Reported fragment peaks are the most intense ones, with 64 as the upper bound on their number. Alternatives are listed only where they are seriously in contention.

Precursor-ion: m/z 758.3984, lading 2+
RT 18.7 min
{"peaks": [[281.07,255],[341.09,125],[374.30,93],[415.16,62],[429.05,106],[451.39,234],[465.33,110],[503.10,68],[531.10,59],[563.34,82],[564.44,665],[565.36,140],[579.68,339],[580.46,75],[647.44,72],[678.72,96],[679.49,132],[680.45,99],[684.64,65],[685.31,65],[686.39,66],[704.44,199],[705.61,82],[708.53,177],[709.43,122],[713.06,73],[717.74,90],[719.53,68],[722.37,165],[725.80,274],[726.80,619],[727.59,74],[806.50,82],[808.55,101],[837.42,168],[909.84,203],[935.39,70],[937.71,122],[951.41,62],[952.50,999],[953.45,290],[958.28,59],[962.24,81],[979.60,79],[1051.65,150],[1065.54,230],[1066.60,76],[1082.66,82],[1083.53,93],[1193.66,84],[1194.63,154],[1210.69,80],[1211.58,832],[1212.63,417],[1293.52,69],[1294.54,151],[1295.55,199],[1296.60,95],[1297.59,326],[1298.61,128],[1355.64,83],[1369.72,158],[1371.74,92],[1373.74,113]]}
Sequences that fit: {"[+304.2054]-C[+57.0215]NEEDLK[+304.2054]": "99%"}
Calculated monoisotopic mass: 1514.7860 Da | Precursor error: -2.5 ppm | Bonds covered: 6 of 6 | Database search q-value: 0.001 | Neutral mass: 1514.782 Da
Explained peaks:
  451.39 y1
  564.44 y2
  679.49 y3
  808.55 y4
  937.71 y5
  1051.65 y6
  465.33 b1
  708.53 b3
  837.42 b4
  952.50 b5
  1065.54 b6
  935.39 b5-NH3
  565.36 y2 iso1
  953.45 b5 iso1
  1066.60 b6 iso1

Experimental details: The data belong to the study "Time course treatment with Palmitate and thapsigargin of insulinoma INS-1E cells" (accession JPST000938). Sample species: Rattus rattus. Sample conditions: material: INS-1E insulinoma cells; strain: INS-1E. Cleavage enzyme: trypsin. Acquired on LTQ Orbitrap Velos with CID. Fragment tolerance: 0.5 m/z.